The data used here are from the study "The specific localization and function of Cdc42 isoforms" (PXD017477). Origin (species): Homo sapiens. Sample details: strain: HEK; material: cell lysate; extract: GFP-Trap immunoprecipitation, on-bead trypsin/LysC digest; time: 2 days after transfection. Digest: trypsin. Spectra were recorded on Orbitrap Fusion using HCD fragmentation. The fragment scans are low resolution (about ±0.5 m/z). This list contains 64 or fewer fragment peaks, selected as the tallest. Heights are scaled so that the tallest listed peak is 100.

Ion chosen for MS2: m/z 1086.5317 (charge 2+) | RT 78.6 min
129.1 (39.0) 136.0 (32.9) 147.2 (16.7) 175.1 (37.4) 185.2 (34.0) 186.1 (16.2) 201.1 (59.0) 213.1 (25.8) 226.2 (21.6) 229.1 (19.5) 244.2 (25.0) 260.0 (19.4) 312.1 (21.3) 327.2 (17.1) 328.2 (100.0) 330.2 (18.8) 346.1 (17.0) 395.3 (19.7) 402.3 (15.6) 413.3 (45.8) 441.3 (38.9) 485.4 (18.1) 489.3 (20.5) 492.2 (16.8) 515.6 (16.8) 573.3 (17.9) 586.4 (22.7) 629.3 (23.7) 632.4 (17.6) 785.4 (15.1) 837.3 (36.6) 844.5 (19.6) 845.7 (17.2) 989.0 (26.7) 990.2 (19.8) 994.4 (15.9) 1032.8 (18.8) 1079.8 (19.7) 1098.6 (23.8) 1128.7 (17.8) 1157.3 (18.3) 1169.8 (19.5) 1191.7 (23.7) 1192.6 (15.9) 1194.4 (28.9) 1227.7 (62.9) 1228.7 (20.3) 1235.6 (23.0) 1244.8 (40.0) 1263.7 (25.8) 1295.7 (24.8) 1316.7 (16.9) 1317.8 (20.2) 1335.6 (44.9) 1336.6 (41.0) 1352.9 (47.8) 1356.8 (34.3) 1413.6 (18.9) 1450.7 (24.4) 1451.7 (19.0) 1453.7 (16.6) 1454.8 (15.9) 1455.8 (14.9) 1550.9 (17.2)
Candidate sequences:
#1 KEYAMVDPEDISITELYR 90%
Error: +1.5 ppm | Intensity explained: 16% | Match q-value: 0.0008 | Protein: Dedicator of cytokinesis protein 4 (DOCK4, Q8N1I0) | Location: 165-182 | Precursor neutral mass: 2171.049 Da | Order not shown by the fragments: K1-A4, M5-V6, P8-D10, I11-Y17
Interpreted peaks:
- imm(Y), 136.0
- y_1, 175.1
- b_4, 492.2
- b_7, 837.3
- y_8, 994.4
- y_11, 1335.6
- y_11 isotope, 1336.6
- y_12, 1450.7
- y_12 isotope, 1451.7